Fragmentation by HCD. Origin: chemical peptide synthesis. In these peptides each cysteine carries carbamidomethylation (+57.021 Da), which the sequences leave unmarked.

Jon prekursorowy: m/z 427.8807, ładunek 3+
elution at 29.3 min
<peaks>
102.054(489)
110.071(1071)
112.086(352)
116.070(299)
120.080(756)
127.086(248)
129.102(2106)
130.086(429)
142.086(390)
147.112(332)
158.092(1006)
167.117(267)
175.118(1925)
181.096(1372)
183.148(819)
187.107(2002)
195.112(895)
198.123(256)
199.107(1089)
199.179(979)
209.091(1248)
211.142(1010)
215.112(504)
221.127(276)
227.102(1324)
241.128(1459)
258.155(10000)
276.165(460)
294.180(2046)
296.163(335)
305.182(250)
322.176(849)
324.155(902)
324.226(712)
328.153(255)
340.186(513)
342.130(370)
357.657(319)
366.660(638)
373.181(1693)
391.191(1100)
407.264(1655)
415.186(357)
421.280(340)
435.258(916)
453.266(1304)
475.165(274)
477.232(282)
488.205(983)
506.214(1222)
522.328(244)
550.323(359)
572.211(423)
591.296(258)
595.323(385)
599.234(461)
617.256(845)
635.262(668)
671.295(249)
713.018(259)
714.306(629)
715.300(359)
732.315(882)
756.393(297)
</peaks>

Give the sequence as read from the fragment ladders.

Precursor m/z 427.8807 at 3+ works out to 1280.620 Da neutral mass.

y series (read from the C-terminus; start 19.018, water plus a proton):
y1 175.118: +156.100 = R
y2 276.165: +101.047 = T
y3 391.191: +115.026 = D
y4 506.214: +115.023 = D
y5 635.262: +129.048 = E
y6 732.315: +97.053 = P
Remaining mass between the last y ion and MH+: 549.31 = an open gap

Start at 1.007 (a proton) and follow the b series from the N-terminus:
b2 227.102: +226.095 = possibly E + P
b3 340.186: +113.084 = L/I
b4 453.266: +113.080 = L/I
b5 550.323: +97.057 = P

So far the sequence reads [226.095]LLPPEDDTR, with masses in place of the unread parts. L = Leu or Ile.

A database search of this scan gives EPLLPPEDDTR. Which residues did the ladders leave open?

226.095 Da is EP, whose residues add up to 226.095.
Calculated mass 1280.625 Da; observed 1280.620 Da.

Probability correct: 99%
Assigned peaks: 102.054 -> a1, 112.086 -> imm. R-NH3, 158.092 -> y1-NH3, 167.117 -> internal PP-CO, 175.118 -> y1, 183.148 -> internal PL-CO, 195.112 -> internal PP, 199.107 -> a2, 209.091 -> b2-H2O, 211.142 -> internal PL, 227.102 -> b2, 258.155 -> y2-H2O, 276.165 -> y2, 322.176 -> b3-H2O, 324.155 -> internal PPE, 324.226 -> internal PLL, 340.186 -> b3, 342.130 -> internal PED, 357.657 -> y6-H2O^2, 366.660 -> y6^2, 373.181 -> y3-H2O, 391.191 -> y3, 415.186 -> y7^2, 421.280 -> internal PLLP, 435.258 -> b4-H2O, 453.266 -> b4, 488.205 -> y4-H2O, 506.214 -> y4, 522.328 -> a5, 550.323 -> b5, 617.256 -> y5-H2O, 635.262 -> y5, 714.306 -> y6-H2O, 732.315 -> y6